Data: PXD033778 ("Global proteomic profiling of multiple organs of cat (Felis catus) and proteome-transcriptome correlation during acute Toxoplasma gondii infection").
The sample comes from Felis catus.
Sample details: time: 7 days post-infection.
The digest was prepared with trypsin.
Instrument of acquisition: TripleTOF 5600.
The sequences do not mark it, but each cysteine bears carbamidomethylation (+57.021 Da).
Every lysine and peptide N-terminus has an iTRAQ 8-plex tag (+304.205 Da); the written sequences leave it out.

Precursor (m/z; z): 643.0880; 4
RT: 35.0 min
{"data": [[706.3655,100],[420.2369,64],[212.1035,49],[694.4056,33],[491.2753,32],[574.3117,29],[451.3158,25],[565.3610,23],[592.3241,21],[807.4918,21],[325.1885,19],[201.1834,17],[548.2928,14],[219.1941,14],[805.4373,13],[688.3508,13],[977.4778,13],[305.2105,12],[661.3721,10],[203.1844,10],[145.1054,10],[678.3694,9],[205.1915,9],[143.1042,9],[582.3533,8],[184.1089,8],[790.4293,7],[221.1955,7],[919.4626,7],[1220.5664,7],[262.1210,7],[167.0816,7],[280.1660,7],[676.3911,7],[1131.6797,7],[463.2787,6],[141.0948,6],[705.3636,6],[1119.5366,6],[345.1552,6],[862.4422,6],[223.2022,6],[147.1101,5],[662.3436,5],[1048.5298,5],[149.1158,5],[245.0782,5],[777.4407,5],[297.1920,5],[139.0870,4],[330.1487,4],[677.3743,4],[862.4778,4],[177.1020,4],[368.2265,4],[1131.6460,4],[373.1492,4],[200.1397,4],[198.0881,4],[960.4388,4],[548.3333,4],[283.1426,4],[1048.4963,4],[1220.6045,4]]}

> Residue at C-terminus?
Lysine, written K.

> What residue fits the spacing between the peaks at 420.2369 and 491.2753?
The gap equals 71.0384 and corresponds to alanine (A), which has a residue mass of 71.0371.

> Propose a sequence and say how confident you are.
1. DATNVGDEGGFAPNILENK, 99%

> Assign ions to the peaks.
451.3158 (y1) | 565.3610 (y2) | 694.4056 (y3) | 807.4918 (y4) | 1131.6797 (y7) | 420.2369 (b1) | 491.2753 (b2) | 592.3241 (b3) | 706.3655 (b4) | 805.4373 (b5) | 862.4422 (b6) | 977.4778 (b7) | 1220.5664 (b10) | 548.3333 (y2-NH3) | 676.3911 (y3-H2O) | 677.3743 (y3-NH3) | 574.3117 (b3-H2O) | 688.3508 (b4-H2O) | 960.4388 (b7-NH3) | 463.2787 (a2) | 678.3694 (a4) | 777.4407 (a5) | 184.1089 (internal PN-CO) | 212.1035 (internal PN) | 245.0782 (internal DE) | 325.1885 (internal PNI) | 305.2105 (cleaved tag)

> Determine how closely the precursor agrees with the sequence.
The expected m/z is 643.0893, making the error -2.0 ppm.

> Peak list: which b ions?
b1, b2, b3, b4, b5, b6, b7 and b10.

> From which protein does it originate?
phosphopyruvate hydratase (ENO1, A0ABI8AHC4), residues 203 to 221.